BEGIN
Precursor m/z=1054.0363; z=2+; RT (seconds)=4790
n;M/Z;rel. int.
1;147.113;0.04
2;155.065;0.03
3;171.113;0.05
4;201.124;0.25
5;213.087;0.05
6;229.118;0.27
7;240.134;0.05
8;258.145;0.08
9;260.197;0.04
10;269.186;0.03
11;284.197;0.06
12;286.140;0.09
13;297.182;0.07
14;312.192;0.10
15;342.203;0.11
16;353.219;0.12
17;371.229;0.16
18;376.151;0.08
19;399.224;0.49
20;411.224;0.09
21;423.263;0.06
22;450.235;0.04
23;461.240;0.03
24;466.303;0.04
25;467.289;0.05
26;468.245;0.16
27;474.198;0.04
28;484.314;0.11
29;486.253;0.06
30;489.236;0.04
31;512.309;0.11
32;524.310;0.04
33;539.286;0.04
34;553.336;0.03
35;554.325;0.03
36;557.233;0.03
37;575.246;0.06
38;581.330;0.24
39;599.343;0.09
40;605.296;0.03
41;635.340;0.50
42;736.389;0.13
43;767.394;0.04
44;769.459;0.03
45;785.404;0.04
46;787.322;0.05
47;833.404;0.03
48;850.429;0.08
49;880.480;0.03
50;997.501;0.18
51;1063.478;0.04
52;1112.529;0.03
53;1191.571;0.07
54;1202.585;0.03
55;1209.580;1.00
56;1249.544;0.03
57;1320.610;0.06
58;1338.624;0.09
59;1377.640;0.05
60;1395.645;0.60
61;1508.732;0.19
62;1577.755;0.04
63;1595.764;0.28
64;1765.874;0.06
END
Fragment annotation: 147.113 = y1 +K, 260.197 = y2 +I, 423.263 = y3 +Y, 635.340 = y5 +PD, 736.389 = y6 +T, 850.429 = y7 +N, 997.501 = y8 +F, 1112.529 = y9 +D, 1209.580 = y10 +P, 605.296 = y10++, 1338.624 = y11 +E, 1395.645 = y12 +G, 1508.732 = y13 +L, 1595.764 = y14 +S, 1765.874 = y16 +GL, 229.118 = b2 +DI, 342.203 = b3 +I, 399.224 = b4 +G, 512.309 = b5 +L, 599.343 = b6 +S, 833.404 = y7-NH3, 1191.571 = y10-H2O, 1320.610 = y11-H2O, 1377.640 = y12-H2O, 1577.755 = y14-H2O, 581.330 = b6-H2O, 880.480 = b9-H2O, 201.124 = a2, 371.229 = a4, 484.314 = a5, 171.113 = int(IG), 213.087 = int(PD), 240.134 = int(GLS-H2O), 258.145 = int(GLS), 284.197 = int(IIG), 376.151 = int(PDY), 474.198 = int(PDFN), 489.236 = int(PDYI), 575.246 = int(PDFNT)
Potential peptides: {"DIIGLSLGEPDFNTPDYIK": "99%"}
Mods: none | Error: +2.8 ppm | Share of listed intensity explained: 82% | Backbone bonds with an ion: 16 of 18 | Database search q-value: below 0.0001 | Observed mass: 2106.058 Da

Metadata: The origin of the sample is Maribacter sp. MAR_2009_72. Recorded for this sample: strain: MAR_2009_72 (DSM 29384); material: cells; medium: HaHa_100V with 0.3 g/L casamino acids; treatment: galactose; dose: 2 g/L; time: harvest at OD600 0.25. The proteins underwent trypsin digestion. Instrument = Q Exactive HF; fragmentation = HCD.